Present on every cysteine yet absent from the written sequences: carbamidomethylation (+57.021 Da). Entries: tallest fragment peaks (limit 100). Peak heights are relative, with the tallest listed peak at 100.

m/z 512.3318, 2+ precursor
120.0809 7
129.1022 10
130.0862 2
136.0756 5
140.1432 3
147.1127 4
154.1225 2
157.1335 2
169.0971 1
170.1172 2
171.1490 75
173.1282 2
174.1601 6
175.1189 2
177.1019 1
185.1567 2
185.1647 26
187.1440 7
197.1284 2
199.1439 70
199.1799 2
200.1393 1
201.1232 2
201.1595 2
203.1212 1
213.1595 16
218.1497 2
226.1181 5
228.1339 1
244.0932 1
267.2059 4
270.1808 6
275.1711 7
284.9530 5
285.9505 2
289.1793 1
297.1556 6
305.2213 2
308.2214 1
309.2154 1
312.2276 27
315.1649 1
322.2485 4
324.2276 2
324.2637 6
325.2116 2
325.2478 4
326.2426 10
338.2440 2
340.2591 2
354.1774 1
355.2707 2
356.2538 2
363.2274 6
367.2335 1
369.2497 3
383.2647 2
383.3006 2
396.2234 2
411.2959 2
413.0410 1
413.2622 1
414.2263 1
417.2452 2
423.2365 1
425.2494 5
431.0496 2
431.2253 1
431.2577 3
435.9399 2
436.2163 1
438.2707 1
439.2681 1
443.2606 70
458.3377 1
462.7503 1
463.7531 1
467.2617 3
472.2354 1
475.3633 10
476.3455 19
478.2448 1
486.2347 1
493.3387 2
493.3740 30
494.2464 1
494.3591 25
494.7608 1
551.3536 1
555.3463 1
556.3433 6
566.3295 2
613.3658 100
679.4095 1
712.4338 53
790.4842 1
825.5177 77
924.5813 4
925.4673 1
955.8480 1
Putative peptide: VVLVGLPAGAK 99%
Modified residues: none | Monoisotopic mass: 1022.6488 Da | Bonds covered: 9 of 10 | Observed mass: 1022.649 Da | Stretches of unproven order: P7-A8
Fragment matches: y_1 (147.11), y_2 (218.15), y_3 (275.17), y_5 (443.26), y_6 (556.34), y_7 (613.37), y_8 (712.43), y_9 (825.52), y_9++ (413.26), y_10 (924.58), b_2 (199.14), b_3 (312.23), b_4 (411.30), y_1-H2O (129.10), y_1-NH3 (130.09), y_2-H2O (200.14), y_2-NH3 (201.12), a_2 (171.15), a_4 (383.30), int(PA) (169.10), int(VL-CO) (185.16), int(VL) (213.16), int(PAG) (226.12), int(LVG) (270.18), int(PAGA) (297.16), int(VGLP) (367.23), int(VLVG) (369.25), int(LVGL) (383.26)

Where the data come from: In terms of species, the sample is from Candida albicans. The sample: strain: SC5314; material: biofilm-derived extracellular vesicles; medium: RPMI 1640 with HEPES; time: 48 h biofilm growth. Protease for the digest: trypsin. For these measurements the instrument was Q Exactive HF.